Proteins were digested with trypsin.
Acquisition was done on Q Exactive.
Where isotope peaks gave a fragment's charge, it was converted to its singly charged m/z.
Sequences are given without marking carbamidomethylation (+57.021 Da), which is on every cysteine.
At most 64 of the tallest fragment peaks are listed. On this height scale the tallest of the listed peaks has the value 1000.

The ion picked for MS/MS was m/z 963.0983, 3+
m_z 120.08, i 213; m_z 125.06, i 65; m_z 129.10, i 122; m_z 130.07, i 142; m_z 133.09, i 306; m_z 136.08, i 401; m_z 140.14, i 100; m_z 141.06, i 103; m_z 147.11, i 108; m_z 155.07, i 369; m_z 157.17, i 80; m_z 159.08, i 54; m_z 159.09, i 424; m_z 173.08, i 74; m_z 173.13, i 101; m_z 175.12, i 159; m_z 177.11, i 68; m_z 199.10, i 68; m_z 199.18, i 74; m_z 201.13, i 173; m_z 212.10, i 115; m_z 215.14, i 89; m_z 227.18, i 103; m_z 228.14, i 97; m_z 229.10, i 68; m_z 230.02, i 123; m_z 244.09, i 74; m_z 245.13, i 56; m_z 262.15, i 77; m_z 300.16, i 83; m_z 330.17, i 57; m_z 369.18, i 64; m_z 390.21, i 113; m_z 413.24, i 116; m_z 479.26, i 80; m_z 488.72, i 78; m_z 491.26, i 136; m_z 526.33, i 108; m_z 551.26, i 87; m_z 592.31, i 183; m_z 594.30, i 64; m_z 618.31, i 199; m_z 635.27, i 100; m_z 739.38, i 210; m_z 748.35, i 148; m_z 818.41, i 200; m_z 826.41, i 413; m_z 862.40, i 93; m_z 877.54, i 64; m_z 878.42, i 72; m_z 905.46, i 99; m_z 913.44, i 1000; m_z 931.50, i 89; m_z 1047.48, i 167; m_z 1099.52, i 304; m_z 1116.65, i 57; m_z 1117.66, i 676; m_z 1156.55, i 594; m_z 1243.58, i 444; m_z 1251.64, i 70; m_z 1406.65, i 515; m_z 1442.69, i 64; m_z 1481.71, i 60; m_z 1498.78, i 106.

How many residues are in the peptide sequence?
A total of 26 residues.

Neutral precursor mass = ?
Subtract 1.00728 from the m/z and multiply the result by 3: 2886.273 Da.

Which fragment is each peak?
175.12 = y1 | 262.15 = y2 | 390.21 = y4 | 491.26 = y5 | 592.31 = y6 | 739.38 = y7 | 826.41 = y8 | 913.44 = y9 | 1099.52 = y10 | 1156.55 = y11 | 1243.58 = y12 | 1406.65 = y13 | 635.27 = b5 | 748.35 = b6 | 862.40 = b7 | 488.72 = b8 2+ | 1047.48 = b9 | 245.13 = y2-NH3 | 159.08 = internal TG | 173.13 = internal SL-CO | 201.13 = internal SL | 228.14 = internal LN | 229.10 = internal NN | 120.08 = imm. F | 136.08 = imm. Y | 159.09 = imm. W

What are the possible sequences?
1. KEDDFLNNAM[+15.9949]SSLYSGWSSFTTGASR [near certain]

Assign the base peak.
The peak at m/z 913.44 comes from y9, that is, the last 9 residues (SSFTTGASR), charge 1+.

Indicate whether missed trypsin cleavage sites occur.
1 missed, following K1.

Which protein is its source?
ADP-ribosylation factor GTPase-activating protein 1 (ARFGAP1, Q8N6T3), residues 195 to 220.

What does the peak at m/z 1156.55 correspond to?
The signal at m/z 1156.55 is annotated y11: the last 11 residues (GWSSFTTGASR), charge 1+.